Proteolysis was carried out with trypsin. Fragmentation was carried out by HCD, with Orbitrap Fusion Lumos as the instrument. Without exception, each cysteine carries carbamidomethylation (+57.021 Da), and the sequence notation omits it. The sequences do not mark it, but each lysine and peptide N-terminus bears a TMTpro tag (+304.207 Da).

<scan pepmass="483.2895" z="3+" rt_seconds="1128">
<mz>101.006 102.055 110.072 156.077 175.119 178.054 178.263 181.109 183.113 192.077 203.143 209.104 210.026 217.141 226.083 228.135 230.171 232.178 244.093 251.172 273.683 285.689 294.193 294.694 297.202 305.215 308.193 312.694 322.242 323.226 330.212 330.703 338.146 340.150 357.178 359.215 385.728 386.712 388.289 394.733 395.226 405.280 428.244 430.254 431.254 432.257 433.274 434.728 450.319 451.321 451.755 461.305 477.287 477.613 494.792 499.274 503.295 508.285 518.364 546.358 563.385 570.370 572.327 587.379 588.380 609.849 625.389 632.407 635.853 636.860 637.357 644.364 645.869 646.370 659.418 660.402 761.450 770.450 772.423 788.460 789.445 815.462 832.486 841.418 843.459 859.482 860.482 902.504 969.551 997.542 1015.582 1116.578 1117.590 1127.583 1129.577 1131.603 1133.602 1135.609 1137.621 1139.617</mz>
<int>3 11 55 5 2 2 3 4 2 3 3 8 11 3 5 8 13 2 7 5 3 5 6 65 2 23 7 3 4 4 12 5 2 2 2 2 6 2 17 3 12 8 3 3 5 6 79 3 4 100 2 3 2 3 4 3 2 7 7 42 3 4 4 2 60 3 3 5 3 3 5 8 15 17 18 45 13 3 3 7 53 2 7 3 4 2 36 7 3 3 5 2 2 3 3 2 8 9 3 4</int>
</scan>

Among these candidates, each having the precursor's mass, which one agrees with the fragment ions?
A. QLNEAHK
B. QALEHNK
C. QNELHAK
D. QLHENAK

QLNEAHK, option A.

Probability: 0.99
Interpreted peaks:
imm E 102.055
imm H 110.072
internal AH-CO 181.109
internal AH 209.104
internal NE-H2O 226.083
internal LN 228.135
internal NE 244.093
y2++ 294.694
whole tag 305.215
y3++ 330.212
internal EAH 338.146
internal LNE 357.178
y4-H2O++ 385.728
y4++ 394.733
a1+ 405.280
b1+ 433.274
y1+ 451.321
y5++ 451.755
precursor-H2O+++ 477.287
precursor-NH3+++ 477.613
b6++ 499.274
a2+ 518.364
b2+ 546.358
y2-H2O+ 570.370
y2+ 588.380
a3+ 632.407
y3+ 659.418
b3+ 660.402
a4+ 761.450
y4-H2O+ 770.450
b4-NH3+ 772.423
y4+ 788.460
b4+ 789.445
a5+ 832.486
b5-NH3+ 843.459
b5+ 860.482
y5+ 902.504
a6+ 969.551
b6+ 997.542
y6+ 1015.582